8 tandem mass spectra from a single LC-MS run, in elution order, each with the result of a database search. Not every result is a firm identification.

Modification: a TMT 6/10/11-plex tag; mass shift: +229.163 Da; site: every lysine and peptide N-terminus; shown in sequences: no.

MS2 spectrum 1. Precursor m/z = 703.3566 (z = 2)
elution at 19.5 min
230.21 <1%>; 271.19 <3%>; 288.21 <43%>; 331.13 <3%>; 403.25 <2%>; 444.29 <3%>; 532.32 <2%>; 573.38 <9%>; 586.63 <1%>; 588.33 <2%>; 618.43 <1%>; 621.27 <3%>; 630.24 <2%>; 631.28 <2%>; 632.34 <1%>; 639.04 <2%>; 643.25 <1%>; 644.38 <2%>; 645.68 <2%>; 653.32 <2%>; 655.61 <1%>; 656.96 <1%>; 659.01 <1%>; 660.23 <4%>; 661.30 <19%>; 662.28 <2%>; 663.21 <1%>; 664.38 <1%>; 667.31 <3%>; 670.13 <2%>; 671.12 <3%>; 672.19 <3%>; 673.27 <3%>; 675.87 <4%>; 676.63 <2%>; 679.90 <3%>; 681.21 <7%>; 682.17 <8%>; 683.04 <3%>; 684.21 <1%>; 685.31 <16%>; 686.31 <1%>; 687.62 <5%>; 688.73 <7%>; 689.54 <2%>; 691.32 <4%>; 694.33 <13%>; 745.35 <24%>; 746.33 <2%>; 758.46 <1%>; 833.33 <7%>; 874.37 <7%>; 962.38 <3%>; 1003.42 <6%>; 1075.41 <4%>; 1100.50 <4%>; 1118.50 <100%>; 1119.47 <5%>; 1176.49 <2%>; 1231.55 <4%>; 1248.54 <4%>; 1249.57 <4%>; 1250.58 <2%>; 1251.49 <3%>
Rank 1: TIQ(+0.98)GDEEDLR
Est. probability: 99%
Assignments:
271.19 y2-17
288.21 y2
403.25 y3
444.29 b2
532.32 y4
573.38 b3
630.24 b4
661.30 y5
662.28 y5+i
694.33 prec-18^2
745.35 b5
746.33 b5+i
833.33 y7
874.37 b6
962.38 y8
1003.42 b7
1075.41 y9
1100.50 b8-18
1118.50 b8
1119.47 b8+i
1231.55 b9

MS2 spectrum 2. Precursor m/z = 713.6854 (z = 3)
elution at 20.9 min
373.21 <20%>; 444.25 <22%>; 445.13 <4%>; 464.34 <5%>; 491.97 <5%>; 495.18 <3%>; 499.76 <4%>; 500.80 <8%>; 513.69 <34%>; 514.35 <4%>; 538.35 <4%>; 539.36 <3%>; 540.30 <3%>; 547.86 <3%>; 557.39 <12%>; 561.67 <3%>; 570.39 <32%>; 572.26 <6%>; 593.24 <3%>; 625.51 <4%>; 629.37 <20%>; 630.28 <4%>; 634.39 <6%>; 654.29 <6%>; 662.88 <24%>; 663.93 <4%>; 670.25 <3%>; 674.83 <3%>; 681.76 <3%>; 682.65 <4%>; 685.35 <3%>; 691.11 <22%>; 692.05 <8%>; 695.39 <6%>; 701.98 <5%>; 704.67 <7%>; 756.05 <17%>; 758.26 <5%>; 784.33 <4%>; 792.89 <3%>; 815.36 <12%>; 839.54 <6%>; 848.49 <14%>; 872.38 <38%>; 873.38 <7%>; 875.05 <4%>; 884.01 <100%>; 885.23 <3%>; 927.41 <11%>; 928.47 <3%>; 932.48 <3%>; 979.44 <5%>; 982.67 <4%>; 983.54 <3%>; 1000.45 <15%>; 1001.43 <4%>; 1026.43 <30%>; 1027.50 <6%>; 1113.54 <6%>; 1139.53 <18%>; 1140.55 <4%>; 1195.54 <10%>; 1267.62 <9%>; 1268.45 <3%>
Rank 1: none found

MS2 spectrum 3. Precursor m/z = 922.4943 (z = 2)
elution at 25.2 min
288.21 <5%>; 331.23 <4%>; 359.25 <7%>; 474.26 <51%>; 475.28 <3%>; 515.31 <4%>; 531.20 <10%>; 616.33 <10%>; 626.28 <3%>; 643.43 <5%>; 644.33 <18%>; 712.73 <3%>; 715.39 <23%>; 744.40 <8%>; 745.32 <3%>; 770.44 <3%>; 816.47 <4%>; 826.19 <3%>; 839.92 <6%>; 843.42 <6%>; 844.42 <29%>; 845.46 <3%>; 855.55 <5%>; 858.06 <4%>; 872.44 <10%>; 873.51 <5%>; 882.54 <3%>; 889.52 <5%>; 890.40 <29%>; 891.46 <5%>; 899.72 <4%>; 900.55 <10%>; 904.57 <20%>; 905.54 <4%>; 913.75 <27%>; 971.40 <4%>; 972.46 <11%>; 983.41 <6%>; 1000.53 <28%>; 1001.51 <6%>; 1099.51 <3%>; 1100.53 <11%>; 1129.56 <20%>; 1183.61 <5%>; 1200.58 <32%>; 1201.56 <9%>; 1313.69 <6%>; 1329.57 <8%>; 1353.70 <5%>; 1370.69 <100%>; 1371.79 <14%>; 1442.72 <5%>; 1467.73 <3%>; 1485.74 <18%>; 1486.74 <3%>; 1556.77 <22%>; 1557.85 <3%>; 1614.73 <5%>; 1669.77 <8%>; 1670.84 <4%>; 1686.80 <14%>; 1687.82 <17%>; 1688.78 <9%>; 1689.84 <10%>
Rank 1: EDGLAQ(+0.98)QQTQLNLR
Est. probability: 70%
Could also be: EDGLAQQ(+0.98)QTQLNLR - 20%; EDGLAQQQ(+0.98)TQLNLR - 5%
Same sequence; the site is what is uncertain.
Assignments under the best match:
288.21 y2
331.23 a1
359.25 b1
474.26 b2
475.28 b2+i
515.31 y4
531.20 b3
616.33 a4
626.28 b4-18
643.43 y5
644.33 b4
715.39 b5
744.40 y6
745.32 y6+i
816.47 a6
844.42 b6
845.46 b6+i
855.55 y7-17
872.44 y7
873.51 y7+i
913.75 prec-18^2
972.46 b7
983.41 y8-17
1000.53 y8
1001.51 y8+i
1100.53 b8
1129.56 y9
1200.58 y10
1313.69 y11
1329.57 b10
1353.70 y12-17
1370.69 y12
1371.79 y12+i
1442.72 b11
1467.73 y13-18
1485.74 y13
1486.74 y13+i
1556.77 b12
1557.85 b12+i
1669.77 b13
1670.84 b13+i

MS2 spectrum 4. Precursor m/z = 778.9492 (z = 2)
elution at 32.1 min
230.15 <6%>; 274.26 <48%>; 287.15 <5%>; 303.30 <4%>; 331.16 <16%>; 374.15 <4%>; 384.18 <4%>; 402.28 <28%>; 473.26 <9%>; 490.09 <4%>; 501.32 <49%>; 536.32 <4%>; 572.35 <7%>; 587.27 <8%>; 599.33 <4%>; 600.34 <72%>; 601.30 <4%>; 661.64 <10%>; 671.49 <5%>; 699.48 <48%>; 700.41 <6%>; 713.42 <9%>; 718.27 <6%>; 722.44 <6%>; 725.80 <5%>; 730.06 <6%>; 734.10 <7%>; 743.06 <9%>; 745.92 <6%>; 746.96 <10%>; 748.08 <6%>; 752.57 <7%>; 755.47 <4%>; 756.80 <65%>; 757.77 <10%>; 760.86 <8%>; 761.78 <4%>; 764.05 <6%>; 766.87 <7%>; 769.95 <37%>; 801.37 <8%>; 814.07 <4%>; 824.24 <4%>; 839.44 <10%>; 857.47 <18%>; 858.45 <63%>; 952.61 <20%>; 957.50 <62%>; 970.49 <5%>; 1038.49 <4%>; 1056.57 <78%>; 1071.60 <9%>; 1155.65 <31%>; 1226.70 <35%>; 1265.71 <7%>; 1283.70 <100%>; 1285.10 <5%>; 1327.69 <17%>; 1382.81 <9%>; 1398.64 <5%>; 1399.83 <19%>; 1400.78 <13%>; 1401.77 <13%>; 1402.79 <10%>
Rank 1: TAVVVGTITD(-18.01)DVR
Est. probability: 45%
Could also be: TAVVVGTITDD(-18.01)VR - 45%
Same sequence; the site is what is uncertain.
Assignments under the best match:
274.26 y2
303.30 a1
331.16 b1
374.15 a2
384.18 b2-18
402.28 b2
473.26 a3
501.32 b3
572.35 a4
587.27 y5
600.34 b4
601.30 b4+i
671.49 a5
699.48 b5
769.95 prec-18^2
801.37 y7
839.44 b7-18
857.47 b7
858.45 y8
952.61 b8-18
957.50 y9
970.49 b8
1038.49 y10-18
1056.57 y10
1071.60 b9
1155.65 y11
1226.70 y12
1265.71 b11-18
1283.70 b11
1382.81 b12

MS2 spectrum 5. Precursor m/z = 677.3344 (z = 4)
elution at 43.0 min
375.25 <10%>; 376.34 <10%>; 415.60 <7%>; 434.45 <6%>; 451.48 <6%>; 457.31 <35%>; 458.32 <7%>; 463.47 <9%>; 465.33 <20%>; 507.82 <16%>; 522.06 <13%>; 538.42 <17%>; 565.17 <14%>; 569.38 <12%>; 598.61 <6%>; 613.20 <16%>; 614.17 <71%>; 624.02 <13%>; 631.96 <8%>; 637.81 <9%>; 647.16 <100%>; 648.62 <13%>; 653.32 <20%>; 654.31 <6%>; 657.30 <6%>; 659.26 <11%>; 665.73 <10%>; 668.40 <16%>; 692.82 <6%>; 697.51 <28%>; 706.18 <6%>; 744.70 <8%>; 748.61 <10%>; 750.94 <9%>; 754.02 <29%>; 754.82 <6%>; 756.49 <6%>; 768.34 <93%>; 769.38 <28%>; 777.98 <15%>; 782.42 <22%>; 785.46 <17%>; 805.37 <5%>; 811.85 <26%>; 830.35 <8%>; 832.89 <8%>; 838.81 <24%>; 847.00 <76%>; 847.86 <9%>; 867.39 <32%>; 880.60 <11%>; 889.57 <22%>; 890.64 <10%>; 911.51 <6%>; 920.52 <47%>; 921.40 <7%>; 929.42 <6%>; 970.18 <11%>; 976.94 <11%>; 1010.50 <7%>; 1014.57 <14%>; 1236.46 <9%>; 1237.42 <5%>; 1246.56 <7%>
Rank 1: AGVPM(+15.99)EVM(+31.99)GLMLGEFVDDYTVR
Est. probability: 35%
Assignments:
375.25 y3
434.45 y7^2
457.31 b3
458.32 b3+i
507.82 y8^2
538.42 y4
653.32 y5
654.31 y5+i
657.30 y11^2
697.51 b11^2
754.02 b12^2
768.34 y6
769.38 y6+i
782.42 b13^2
830.35 b6
847.00 b14^2
867.39 y7
880.60 y15-18^2
889.57 y15^2
920.52 b15^2
929.42 b7
970.18 b16^2
1014.57 y8

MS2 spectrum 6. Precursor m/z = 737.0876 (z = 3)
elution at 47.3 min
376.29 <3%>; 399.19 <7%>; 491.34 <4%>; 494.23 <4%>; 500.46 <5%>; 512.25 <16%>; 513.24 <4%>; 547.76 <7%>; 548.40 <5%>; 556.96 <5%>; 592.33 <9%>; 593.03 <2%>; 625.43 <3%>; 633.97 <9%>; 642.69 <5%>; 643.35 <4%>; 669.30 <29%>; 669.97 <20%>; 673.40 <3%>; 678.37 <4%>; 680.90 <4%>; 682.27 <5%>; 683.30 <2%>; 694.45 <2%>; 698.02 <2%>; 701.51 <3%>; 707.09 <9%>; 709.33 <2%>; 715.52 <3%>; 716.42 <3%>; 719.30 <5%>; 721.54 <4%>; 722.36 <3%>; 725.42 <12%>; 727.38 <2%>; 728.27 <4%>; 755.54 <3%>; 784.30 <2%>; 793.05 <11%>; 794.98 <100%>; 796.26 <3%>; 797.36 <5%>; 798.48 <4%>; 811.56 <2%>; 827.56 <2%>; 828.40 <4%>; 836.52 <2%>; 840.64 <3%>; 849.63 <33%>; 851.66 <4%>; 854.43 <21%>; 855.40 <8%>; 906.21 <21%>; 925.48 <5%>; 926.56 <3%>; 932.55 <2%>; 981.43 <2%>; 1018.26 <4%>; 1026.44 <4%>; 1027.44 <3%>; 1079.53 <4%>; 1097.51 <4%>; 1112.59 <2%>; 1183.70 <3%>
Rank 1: AAELIANSLATAGDGLIE(-18.01)LR
Est. probability: 85%
Assignments:
399.19 y3
494.23 y4-18
512.25 y4
513.24 y4+i
592.33 b10^2
625.43 y5
633.97 b11-18^2
669.30 b12-18^2
678.37 b12^2
707.09 b13^2
727.38 b5
793.05 b15^2
797.36 y7
849.63 b16^2
854.43 y8
855.40 y8+i
906.21 b17^2
925.48 y9
926.56 y9+i
1026.44 y10
1027.44 y10+i
1097.51 y11
1112.59 b9
1183.70 b10

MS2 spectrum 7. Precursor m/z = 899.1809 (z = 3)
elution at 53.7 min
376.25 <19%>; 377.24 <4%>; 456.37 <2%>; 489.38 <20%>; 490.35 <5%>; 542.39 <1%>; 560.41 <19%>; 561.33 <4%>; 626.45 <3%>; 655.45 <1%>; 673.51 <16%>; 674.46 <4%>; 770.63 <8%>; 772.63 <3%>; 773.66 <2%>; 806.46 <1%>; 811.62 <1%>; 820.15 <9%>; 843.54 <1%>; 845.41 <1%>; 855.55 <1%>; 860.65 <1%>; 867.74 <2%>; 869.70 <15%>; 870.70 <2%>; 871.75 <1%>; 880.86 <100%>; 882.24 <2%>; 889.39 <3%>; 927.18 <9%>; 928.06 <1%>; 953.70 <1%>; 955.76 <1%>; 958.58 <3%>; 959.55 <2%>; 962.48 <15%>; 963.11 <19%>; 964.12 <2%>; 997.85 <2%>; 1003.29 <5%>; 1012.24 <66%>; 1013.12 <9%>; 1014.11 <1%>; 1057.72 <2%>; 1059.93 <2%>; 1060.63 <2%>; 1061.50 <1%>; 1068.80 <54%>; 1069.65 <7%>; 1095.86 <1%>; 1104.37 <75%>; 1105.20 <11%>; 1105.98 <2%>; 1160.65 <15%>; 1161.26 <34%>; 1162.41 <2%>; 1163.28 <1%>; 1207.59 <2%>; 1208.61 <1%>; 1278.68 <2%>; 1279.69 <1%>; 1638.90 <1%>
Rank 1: IIGIN(+0.98)GDFFANM(+15.99)VVDAVLAIK
Est. probability: 85%
Assignments:
376.25 y1
377.24 y1+i
456.37 b2
489.38 y2
490.35 y2+i
560.41 y3
561.33 y3+i
626.45 b4
673.51 y4
674.46 y4+i
770.63 b12^2
772.63 y5
773.66 y5+i
820.15 b13^2
869.70 b14^2
927.18 b15^2
958.58 y7
959.55 y7+i
962.48 b16^2
1003.29 b17-18^2
1012.24 b17^2
1057.72 y8
1060.63 b8
1061.50 b8+i
1068.80 b18^2
1104.37 b19^2
1160.65 b20^2
1207.59 b9
1208.61 b9+i
1278.68 b10
1279.69 b10+i
1638.90 b13

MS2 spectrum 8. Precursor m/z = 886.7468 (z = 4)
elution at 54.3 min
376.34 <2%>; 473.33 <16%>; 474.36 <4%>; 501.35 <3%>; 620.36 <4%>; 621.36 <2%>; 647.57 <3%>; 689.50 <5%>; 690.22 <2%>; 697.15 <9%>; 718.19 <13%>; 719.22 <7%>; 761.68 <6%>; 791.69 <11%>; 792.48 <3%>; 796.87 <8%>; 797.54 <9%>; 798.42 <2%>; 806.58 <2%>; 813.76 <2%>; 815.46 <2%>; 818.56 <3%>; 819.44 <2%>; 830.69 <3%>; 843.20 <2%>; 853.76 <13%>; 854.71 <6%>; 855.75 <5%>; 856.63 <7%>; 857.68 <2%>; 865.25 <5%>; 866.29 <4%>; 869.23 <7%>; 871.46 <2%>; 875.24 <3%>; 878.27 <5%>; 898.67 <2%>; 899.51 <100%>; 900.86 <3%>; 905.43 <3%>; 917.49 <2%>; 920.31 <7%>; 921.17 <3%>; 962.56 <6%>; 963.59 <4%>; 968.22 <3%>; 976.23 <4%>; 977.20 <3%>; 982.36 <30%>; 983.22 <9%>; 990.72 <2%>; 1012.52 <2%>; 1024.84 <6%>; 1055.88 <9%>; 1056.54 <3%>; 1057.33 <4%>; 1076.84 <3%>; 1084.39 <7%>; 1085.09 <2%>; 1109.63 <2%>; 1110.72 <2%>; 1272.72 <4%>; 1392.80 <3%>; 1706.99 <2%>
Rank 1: GLIDGVVEAD(-18.01)LVEALQEFGPISYVVVM(+15.99)PK
Est. probability: 45%
Could also be: GLID(-18.01)GVVEADLVEALQEFGPISYVVVM(+15.99)PK - 30%
Same sequence; the site is what is uncertain.
Assignments under the best match:
376.34 y1
473.33 y2
474.36 y2+i
620.36 y3
621.36 y3+i
689.50 y10^2
697.15 b12^2
718.19 y11^2
791.69 y12^2
796.87 b14^2
818.56 y5
853.76 b15^2
899.51 y6-18
920.31 y14^2
982.36 b17^2
1012.52 b8
1055.88 b18^2
1076.84 y17^2
1392.80 b12

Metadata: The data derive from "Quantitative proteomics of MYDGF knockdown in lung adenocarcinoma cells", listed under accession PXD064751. The sample originates from Homo sapiens. Protein in TEABC, TCEP reduction, MMTS alkylation, trypsin digestion, TMT 6-plex labelling and pooling; SCX fractionation then nano reversed-phase C18 LC-MS/MS on an Orbitrap Fusion Lumos. Proteolysis: trypsin. For these measurements the instrument was Orbitrap Fusion Lumos and fragmentation was done by CID. The fragment scans are low resolution (about ±0.5 m/z).